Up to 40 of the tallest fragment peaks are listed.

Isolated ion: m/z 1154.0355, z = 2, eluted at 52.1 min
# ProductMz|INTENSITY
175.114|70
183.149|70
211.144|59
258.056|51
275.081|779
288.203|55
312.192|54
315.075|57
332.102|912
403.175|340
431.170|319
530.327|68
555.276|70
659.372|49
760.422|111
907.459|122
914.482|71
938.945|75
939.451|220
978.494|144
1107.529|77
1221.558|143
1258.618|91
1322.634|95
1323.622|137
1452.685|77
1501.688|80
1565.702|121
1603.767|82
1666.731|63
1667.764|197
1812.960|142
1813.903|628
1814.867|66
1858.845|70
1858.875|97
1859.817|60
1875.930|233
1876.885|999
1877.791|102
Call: NC(+57.02)GVPLTNETNEAM(+15.99)TEEIIR - firm
Molecular formula: C93H155N27O37S2
Mass error: +2.0 ppm
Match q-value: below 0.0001
Species: Sordaria macrospora
Measured neutral mass: 2306.056 Da
Fragment assignments: 183.149 -> PL-CO internal, 211.144 -> PL internal, 258.056 -> b2-NH3, 275.081 -> b2, 288.203 -> y2, 312.192 -> PLT internal, 315.075 -> b3-NH3, 332.102 -> b3, 403.175 -> a4, 431.170 -> b4, 530.327 -> y4, 555.276 -> PLTNE internal, 659.372 -> y5, 760.422 -> y6, 907.459 -> y7, 938.945 -> y16^2, 978.494 -> y8, 1107.529 -> y9, 1221.558 -> y10, 1258.618 -> y11-CH4SO, 1322.634 -> y11, 1565.702 -> y13, 1666.731 -> y14, 1858.875 -> y16-H2O, 1876.885 -> y16

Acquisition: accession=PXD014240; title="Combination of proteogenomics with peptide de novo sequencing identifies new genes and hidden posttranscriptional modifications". Sampled organism(s): Sordaria macrospora. Conditions of this sample: strain: R19027 (wild type); genotype: wild type; genome: PRJNA391581; material: mycelium; time: 7 days; medium: BMM liquid medium; method: trypsin digestion, pH 8. Digestion: trypsin.